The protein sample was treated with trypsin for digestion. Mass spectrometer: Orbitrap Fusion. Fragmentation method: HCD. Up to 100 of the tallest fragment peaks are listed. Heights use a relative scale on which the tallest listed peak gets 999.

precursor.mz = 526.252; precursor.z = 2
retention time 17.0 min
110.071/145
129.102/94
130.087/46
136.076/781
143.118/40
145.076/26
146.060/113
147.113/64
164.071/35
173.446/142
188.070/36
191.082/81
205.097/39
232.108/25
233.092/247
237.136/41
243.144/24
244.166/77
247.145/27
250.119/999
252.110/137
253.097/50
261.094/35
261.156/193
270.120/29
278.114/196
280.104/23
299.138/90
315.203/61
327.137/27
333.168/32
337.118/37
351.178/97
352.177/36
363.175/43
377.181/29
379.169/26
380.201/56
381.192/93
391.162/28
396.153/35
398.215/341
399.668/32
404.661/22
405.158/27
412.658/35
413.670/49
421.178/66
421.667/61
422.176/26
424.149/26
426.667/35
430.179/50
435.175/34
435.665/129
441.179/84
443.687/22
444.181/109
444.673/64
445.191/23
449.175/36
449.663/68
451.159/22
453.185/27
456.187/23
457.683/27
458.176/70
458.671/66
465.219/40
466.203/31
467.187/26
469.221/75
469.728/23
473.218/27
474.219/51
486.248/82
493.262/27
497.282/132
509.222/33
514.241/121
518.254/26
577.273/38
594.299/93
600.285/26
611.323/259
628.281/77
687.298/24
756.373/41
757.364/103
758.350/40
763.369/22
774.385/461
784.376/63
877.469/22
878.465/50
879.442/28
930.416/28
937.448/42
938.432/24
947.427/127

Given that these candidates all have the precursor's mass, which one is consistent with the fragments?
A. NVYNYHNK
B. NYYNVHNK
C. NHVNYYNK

Answer: B
b and y ions that find a matching peak: 6 for A, 10 for B and 8 for C.

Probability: 0.99
Matched peaks: 147.113: y1, 261.156: y2, 398.215: y3, 497.282: y4, 611.323: y5, 774.385: y6, 937.448: y7, 469.221: y7 2+, 278.114: b2, 441.179: b3, 129.102: y1-H2O, 130.087: y1-NH3, 243.144: y2-H2O, 380.201: y3-H2O, 381.192: y3-NH3, 594.299: y5-NH3, 757.364: y6-NH3, 424.149: b3-NH3, 250.119: a2, 237.136: int VH, 252.110: int HN, 351.178: int NVH, 377.181: int YNV, 465.219: int NVHN, 514.241: int YNVH, 110.071: H immonium, 136.076: Y immonium